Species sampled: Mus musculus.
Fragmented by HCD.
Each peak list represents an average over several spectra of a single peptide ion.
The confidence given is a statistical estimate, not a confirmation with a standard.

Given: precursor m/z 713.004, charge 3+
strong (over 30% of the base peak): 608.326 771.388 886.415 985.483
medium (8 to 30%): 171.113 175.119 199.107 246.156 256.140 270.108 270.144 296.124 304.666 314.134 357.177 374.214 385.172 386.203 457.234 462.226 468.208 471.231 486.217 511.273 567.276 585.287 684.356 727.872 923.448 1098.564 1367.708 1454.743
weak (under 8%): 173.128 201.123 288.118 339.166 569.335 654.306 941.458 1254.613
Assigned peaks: 175.119 [y1 +R], 246.156 [y2 +A], 374.214 [y3 +Q], 511.273 [y4 +H], 256.140 [y4^2], 608.326 [y5 +P], 304.666 [y5^2], 771.388 [y6 +Y], 886.415 [y7 +D], 985.483 [y8 +V], 1098.564 [y9 +L], 199.107 [b2 +PT], 314.134 [b3 +D], 385.172 [b4 +A], 486.217 [b5 +T], 585.287 [b6 +V], 1254.613 [y11-H3PO4], 1367.708 [y12-H3PO4], 684.356 [y12-H3PO4^2], 1454.743 [y13-H3PO4], 727.872 [y13-H3PO4^2], 296.124 [b3-H2O], 468.208 [b5-H2O], 567.276 [b6-H2O], 654.306 [b7-H2O], 941.458 [b10-H3PO4], 171.113 [a2], 357.177 [a4], 173.128 [TV-CO internal], 201.123 [TV internal], 270.108 [TDA-H2O internal], 288.118 [TDA internal]
Candidate peptides:
#1 PTDATVSLS(+79.97)SLVDYPHQAR (confidence 0.75)
#2 PTDATVSLSS(+79.97)LVDYPHQAR (confidence 0.20)
Protein match: Rho GTPase-activating protein 45 (Arhgap45, Q3TBD2) | Location: 940-958 | Species: Mus musculus